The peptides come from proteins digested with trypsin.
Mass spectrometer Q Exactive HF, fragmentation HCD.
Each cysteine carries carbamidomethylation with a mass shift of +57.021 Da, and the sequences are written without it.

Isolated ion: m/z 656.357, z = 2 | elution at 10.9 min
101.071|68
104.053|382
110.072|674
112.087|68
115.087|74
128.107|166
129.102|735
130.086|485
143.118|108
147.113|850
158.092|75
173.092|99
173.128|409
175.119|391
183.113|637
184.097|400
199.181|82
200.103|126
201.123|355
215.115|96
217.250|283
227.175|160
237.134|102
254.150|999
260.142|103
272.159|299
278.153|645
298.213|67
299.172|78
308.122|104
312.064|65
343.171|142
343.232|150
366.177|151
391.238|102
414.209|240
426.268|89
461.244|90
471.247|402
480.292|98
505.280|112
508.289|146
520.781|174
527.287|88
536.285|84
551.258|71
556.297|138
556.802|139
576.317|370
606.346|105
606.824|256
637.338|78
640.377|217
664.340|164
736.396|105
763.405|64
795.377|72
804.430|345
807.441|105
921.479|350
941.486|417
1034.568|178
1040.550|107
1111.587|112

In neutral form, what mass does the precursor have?
Multiplying (m/z − 1.00728) by 2 gives a neutral mass of 1310.699 Da.

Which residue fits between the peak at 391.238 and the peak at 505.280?
The gap equals 114.042 and corresponds to asparagine (N), which has a residue mass of 114.043.

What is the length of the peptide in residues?
It contains 11 residues.

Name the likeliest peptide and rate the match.
VTAVHK(succ)ANIMK (confidence 99%)

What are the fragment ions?
104.05 (imm(M)) | 110.07 (imm(H)) | 129.10 (y1-H2O) | 130.09 (y1-NH3) | 147.11 (y1) | 173.09 (int TA) | 173.13 (a2) | 183.11 (b2-H2O) | 201.12 (b2) | 237.13 (int VH) | 254.15 (b3-H2O) | 260.14 (y2-H2O) | 272.16 (b3) | 278.15 (y2) | 299.17 (int ANI) | 366.18 (int HK(succ)) | 391.24 (y3) | 461.24 (b8^2) | 471.25 (y7^2) | 480.29 (a5) | 505.28 (y4) | 508.29 (b5) | 520.78 (y8^2) | 536.29 (int AVHK(succ)) | 551.26 (int HK(succ)AN) | 556.30 (y9^2) | 556.80 (y9^2 iso1) | 576.32 (y5) | 606.82 (y10^2) | 736.40 (b6) | 804.43 (y6) | 807.44 (b7) | 921.48 (b8) | 941.49 (y7) | 1034.57 (b9) | 1040.55 (y8) | 1111.59 (y9)

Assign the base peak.
What appears at m/z 254.150 is b3-H2O, namely the first 3 residues (VTA), charge 1+ after loss of water.

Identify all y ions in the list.
y1, y2, y3, y4, y5, y6, y7, y8, y9 and y10.